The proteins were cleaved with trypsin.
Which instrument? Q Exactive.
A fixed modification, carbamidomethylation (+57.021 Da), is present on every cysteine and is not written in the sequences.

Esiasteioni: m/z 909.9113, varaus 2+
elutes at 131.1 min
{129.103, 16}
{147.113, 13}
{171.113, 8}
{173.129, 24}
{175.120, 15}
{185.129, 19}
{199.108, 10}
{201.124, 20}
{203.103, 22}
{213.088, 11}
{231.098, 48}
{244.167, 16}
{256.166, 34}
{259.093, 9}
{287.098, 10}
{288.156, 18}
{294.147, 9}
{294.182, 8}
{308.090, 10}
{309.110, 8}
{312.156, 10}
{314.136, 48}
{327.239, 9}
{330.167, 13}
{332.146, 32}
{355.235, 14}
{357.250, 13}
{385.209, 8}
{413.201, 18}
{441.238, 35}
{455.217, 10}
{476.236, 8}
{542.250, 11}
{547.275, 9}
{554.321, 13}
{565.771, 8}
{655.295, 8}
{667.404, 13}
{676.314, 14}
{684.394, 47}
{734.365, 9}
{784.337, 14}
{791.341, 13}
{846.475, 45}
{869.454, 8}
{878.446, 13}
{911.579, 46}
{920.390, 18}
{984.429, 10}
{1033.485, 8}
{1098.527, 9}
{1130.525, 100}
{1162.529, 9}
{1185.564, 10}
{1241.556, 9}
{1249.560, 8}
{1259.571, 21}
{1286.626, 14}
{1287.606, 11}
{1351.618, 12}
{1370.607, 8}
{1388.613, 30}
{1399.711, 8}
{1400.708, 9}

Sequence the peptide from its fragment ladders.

The precursor ion (m/z 909.9113, charge 2+) has a neutral mass of 1817.808 Da.

Starting from water plus a proton (19.018), the y series reads from the C-terminus:
y1 147.113: +128.095 = K
y? 476.236: +329.123 = a gap, left open
y? 547.275: +71.039 = A
y? 676.314: +129.039 = E
y? 791.341: +115.027 = D
y? 920.390: +129.049 = E
y? 1033.485: +113.095 = L/I
y? 1130.525: +97.040 = P
y? 1259.571: +129.046 = E
y? 1388.613: +129.042 = E
Last y ion to whole peptide (MH+): 430.20 = a gap, left open

Beginning at a proton (1.007), read the b ions from the N-terminus:
b2 231.098: +230.091 = perhaps E + T, or M + V (order unknown)
b3 332.146: +101.048 = T

b 332.146 plus y 1388.613 differs from the neutral mass plus two protons by 99.06 = V

So far the sequence reads [gap 230.091]TVEEPLEDEA[gap 329.123]K, with masses in place of the unread parts. I and L are not distinguished.

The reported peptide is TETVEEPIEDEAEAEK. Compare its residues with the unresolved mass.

- TE: calculated 230.090, observed 230.091
- EAE: calculated 329.122, observed 329.123
The peptide's calculated mass is 1817.805 Da.

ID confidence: 0.99
Labelled peaks:
129.10	y1-H2O
147.11	y1
173.13	internal-TV-CO
201.12	internal-TV
203.10	a2
213.09	b2-H2O
231.10	b2
259.09	internal-EE
314.14	b3-H2O
330.17	y3-NH3
332.15	b3
413.20	b4-H2O
455.22	internal-VEEP
476.24	y4
542.25	b5-H2O
547.28	y5
565.77	y10²⁺
655.30	internal-PIEDEA
676.31	y6
791.34	y7
920.39	y8
1033.49	y9
1130.53	y10
1241.56	y11-H2O
1259.57	y11
1370.61	y12-H2O
1388.61	y12